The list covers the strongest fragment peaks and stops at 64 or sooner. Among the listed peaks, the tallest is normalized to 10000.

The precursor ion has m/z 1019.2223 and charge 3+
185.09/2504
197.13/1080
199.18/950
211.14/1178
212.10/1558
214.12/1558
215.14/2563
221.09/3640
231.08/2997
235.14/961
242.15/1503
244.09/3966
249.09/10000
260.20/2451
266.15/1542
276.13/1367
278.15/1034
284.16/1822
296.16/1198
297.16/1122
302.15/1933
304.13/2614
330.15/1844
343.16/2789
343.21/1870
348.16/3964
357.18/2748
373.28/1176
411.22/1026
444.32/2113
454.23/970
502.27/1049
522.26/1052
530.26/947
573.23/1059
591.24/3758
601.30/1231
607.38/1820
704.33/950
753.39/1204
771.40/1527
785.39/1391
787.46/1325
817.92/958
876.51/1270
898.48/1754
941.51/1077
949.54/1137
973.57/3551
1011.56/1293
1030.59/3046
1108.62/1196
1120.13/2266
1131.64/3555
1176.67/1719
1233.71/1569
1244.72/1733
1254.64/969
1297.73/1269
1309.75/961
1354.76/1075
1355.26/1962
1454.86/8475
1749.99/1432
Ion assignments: y2 +IK = 260.20; y3 +L = 373.28; y4 +A = 444.32; y5 +Y = 607.38; y8 +PTA = 876.51; y9 +P = 973.57; y10 +G = 1030.59; y11 +T = 1131.64; y12 +L = 1244.72; y14 +PL = 1454.86; y17 +GTH = 1749.99; y21++ = 1120.13; y22++ +L = 1176.67; y24++ +EL = 1297.73; y25++ +N = 1354.76; b2 +M(ox)T = 249.09; b3 +V = 348.16; b5 +NE = 591.24; b6 +L = 704.33; y15-H2O++ = 787.46; b2-CH4SO = 185.09; b2-H2O = 231.08; b3-CH4SO = 284.16; b3-H2O = 330.15; b5-H2O = 573.23; a2 = 221.09; internal LT-H2O = 197.13; internal PL = 211.14; internal VN = 214.12; internal LT = 215.14; internal LQ = 242.15; internal NE = 244.09; internal QF = 276.13; internal PPT-H2O = 278.15; internal PPT = 296.16; internal VNE = 343.16; internal NEL = 357.18; internal PPTAY = 530.26; internal PPTAYA = 601.30; y25++ M+1 = 1355.26
Putative peptide: M(ox)TVNELLTLQFGTHPLLTGPPTAYALIK
Reliability: 99%
Other possibilities: none
Modified residues: oxidation on M1 | Molecular formula: C141H227N33O40S | Calculated monoisotopic mass: 3054.6464 Da | Mass error: -0.4 ppm | Explained intensity: 75% | Bonds covered: 17 of 27 | Species: Chlorobaculum tepidum | Order taken from the database: M1-T2, T8-F11, G12-H14, P15-L16, P21-A23, I27-K28

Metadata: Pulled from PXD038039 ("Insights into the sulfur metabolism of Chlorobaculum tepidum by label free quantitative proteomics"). The sample was obtained from Chlorobaculum tepidum TLS. The sample: material: whole cell lysate; time: 20 hours post incubation. Digestion was done with trypsin. Peptides were fragmented with HCD.